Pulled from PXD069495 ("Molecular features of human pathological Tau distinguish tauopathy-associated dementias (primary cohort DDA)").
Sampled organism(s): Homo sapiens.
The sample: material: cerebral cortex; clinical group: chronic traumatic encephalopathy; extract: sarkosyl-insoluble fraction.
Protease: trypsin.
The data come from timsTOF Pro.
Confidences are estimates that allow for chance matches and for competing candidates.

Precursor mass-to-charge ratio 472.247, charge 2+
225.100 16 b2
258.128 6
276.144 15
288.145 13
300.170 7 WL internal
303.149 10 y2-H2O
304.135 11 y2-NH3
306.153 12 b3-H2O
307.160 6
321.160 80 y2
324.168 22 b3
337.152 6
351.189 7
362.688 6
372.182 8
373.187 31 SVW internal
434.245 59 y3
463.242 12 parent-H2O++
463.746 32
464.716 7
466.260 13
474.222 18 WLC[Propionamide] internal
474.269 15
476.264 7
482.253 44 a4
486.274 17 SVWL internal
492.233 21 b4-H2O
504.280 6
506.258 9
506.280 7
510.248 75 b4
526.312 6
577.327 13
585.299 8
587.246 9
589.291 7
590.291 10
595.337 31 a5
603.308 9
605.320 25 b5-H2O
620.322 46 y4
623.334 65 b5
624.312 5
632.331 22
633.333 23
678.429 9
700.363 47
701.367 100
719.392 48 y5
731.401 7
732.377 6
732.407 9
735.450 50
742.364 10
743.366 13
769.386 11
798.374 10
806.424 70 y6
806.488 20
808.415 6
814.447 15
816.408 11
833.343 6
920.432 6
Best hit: HSVWLC[Propionamide]K (prob. 0.98)
Modified residues: propionamide on C6 | Calculated monoisotopic mass: 942.4746 Da | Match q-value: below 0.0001 | Protein: Rabphilin-3A (RPH3A, Q9Y2J0) | Position in protein: 135-141 | Residues the ladder does not order: C6-K7